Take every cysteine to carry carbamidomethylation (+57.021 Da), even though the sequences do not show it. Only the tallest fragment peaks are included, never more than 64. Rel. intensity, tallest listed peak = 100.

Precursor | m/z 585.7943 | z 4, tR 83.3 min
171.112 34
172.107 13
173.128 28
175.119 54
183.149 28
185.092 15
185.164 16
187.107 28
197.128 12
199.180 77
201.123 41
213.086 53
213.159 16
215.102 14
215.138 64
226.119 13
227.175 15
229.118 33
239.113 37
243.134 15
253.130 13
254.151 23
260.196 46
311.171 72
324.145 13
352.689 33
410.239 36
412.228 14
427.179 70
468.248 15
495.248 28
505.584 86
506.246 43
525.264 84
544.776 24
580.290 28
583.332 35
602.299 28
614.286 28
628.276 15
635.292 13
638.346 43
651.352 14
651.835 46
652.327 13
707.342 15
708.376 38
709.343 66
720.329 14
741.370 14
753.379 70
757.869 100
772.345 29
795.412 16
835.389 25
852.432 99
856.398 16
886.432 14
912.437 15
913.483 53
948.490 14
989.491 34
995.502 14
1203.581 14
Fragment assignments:
260.20  y2+
427.18  internal PDVD
495.25  y8++
505.58  y13+++
544.78  y9++
583.33  y4+
602.30  y10++
651.84  y11++
709.34  y12++
757.87  y13++
795.41  y6+
852.43  y7+
989.49  y8+
1203.58  y10+
Peptide matches:
1. GPKVDIN(+0.98)TPDVDVHGPDWHLK (confidence 95%)
PTMs: deamidation on N7
Precursor mass error: -2.8 ppm
Backbone bonds with an ion: 10 of 20
From protein: Neuroblast differentiation-associated protein AHNAK (AHNAK, Q09666)
Position in protein: 4759-4779
Neutral mass: 2339.148 Da

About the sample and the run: Biological source: Homo sapiens. Digestion protease: trypsin. The peptide ions were fragmented by HCD.